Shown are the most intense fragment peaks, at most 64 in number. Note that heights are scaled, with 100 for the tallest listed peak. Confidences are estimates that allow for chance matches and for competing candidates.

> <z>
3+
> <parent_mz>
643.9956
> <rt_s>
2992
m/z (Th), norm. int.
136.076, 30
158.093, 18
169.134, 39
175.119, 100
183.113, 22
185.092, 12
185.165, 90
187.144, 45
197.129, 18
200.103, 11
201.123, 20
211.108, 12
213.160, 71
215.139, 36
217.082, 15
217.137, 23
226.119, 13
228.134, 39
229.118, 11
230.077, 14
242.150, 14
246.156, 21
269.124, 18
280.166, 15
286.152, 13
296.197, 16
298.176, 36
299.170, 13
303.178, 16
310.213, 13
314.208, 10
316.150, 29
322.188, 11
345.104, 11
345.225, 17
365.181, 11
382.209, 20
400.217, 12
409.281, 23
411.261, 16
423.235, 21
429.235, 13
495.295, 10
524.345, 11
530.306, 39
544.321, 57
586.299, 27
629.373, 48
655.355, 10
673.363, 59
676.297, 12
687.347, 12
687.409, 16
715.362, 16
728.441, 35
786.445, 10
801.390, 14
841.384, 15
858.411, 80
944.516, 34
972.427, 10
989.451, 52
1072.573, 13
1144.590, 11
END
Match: LNATISDLIMGNTYTFR - almost certain
Monoisotopic mass: 1928.9666 Da
Mass error: -0.8 ppm
Bonds covered: 12 of 16
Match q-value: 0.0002
Neutral mass: 1928.965 Da
Annotated peaks:
| m/z | ion |
|---|---|
| 136.076 | Y immonium |
| 158.093 | y1-NH3 |
| 175.119 | y1 |
| 211.108 | b2-NH3 |
| 228.134 | b2 |
| 299.170 | b3 |
| 316.150 | int. ISD |
| 322.188 | y2 |
| 382.209 | b4-H2O |
| 400.217 | b4 |
| 423.235 | y3 |
| 429.235 | int. ISDL |
| 495.295 | b5-H2O |
| 586.299 | y4 |
| 687.347 | y5 |
| 715.362 | b7 |
| 801.390 | y6 |
| 841.384 | y7-NH3 |
| 858.411 | y7 |
| 972.427 | y8-NH3 |
| 989.451 | y8 |
| 1072.573 | b10 |
Probably co-isolated: YPLSLLIDNDLEAQVAR, 3+, precursor 644.02. Ions: y2 246.156, y3 345.225, y5 544.321, y6 673.363, b6 687.409, y7 786.445, b10 1144.590

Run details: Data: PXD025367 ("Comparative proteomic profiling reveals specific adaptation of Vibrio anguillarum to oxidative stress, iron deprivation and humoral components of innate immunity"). Experimental condition: organism: Vibrio anguillarum. The enzyme used for digestion was trypsin. Mass spectrometer: Q Exactive. Fragmentation method: HCD.